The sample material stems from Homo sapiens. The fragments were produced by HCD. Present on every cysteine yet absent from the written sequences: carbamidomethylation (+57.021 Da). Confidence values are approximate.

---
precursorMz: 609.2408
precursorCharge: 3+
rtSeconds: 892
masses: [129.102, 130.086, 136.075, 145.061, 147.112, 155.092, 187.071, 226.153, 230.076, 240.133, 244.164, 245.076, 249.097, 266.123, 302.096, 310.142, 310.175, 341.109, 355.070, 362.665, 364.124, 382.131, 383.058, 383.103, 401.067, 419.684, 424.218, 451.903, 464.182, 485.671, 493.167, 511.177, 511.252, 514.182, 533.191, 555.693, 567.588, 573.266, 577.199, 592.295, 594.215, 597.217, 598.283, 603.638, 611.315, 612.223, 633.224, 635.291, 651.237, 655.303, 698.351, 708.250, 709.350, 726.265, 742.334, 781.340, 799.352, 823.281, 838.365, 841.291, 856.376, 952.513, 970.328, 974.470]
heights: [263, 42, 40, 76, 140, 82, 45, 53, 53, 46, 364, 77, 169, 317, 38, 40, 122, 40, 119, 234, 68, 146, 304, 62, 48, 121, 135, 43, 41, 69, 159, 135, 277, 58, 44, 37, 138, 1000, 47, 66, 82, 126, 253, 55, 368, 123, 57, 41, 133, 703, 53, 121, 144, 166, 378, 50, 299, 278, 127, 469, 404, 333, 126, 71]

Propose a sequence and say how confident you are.
  EDHETGGDEGGSGSSNYK (very high, 99%)

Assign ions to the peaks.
{"147.112": "y1", "310.175": "y2", "424.218": "y3", "511.252": "y4", "598.283": "y5", "655.303": "y6", "742.334": "y7", "799.352": "y8", "856.376": "y9", "245.076": "b2", "382.131": "b3", "511.177": "b4", "612.223": "b5", "726.265": "b7", "841.291": "b8", "970.328": "b9", "485.671": "b9^2", "514.182": "b10^2", "129.102": "y1-18", "130.086": "y1-17", "362.665": "y7-18^2", "781.340": "y8-18", "838.365": "y9-18", "419.684": "y9-18^2", "364.124": "b3-18", "493.167": "b4-18", "594.215": "b5-18", "651.237": "b6-18", "708.250": "b7-18", "823.281": "b8-18", "577.199": "b12-18^2", "145.061": "internal GS", "187.071": "internal EG", "230.076": "internal GGD", "302.096": "internal GDE", "136.075": "immonium Y"}

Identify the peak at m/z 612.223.
m/z 612.223 corresponds to b5, i.e. the first 5 residues (EDHET), charge 1+.

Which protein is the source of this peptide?
Wings apart-like protein homolog (WAPL, Q7Z5K2), residues 432 to 449.

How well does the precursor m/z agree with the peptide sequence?
With a calculated m/z of 609.2418, the error comes to -1.6 ppm.

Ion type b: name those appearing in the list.
b2, b3, b4, b5, b7, b8, b9 and b10.